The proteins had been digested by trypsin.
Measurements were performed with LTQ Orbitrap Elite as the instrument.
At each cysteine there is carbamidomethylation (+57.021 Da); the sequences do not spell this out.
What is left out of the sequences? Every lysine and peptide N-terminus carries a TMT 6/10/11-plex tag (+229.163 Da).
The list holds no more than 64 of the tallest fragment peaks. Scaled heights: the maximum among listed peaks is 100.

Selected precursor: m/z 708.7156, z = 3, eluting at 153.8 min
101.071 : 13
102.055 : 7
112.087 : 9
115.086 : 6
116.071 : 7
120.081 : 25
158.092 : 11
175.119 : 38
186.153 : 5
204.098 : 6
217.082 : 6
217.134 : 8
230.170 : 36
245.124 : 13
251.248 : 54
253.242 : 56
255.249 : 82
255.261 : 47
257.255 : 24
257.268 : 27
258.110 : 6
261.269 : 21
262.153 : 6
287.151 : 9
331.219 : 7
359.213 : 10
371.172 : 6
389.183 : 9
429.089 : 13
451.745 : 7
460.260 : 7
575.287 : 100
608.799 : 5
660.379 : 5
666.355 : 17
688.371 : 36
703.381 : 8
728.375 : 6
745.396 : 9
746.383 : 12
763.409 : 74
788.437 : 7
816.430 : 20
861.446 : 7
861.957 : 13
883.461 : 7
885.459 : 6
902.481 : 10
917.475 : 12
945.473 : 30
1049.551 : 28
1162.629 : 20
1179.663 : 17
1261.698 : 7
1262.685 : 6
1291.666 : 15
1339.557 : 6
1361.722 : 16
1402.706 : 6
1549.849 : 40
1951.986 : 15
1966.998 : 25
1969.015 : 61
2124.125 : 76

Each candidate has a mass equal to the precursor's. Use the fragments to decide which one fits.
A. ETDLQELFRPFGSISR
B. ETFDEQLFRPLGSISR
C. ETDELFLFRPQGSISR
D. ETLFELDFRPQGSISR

Candidate A.

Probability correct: 99%
Ion assignments: 175.119 y1, 262.153 y2, 666.355 y6, 763.409 y7, 1179.663 y10, 1549.849 y13, 883.461 y15++, 359.213 b1, 460.260 b2, 575.287 b3, 688.371 b4, 816.430 b5, 945.473 b6, 1361.722 b9, 158.092 y1-NH3, 245.124 y2-NH3, 745.396 y7-H2O, 746.383 y7-NH3, 902.481 y8-NH3, 451.745 y8-NH3++, 1049.551 y9-NH3, 1162.629 y10-NH3, 331.219 a1, 660.379 a4, 788.437 a5, 917.475 a6, 2124.125 p, 217.082 internal TD, 258.110 internal QE, 389.183 internal PFGS, 101.071 immonium Q, 102.055 immonium E, 112.087 immonium R-NH3, 120.081 immonium F, 230.170 whole tag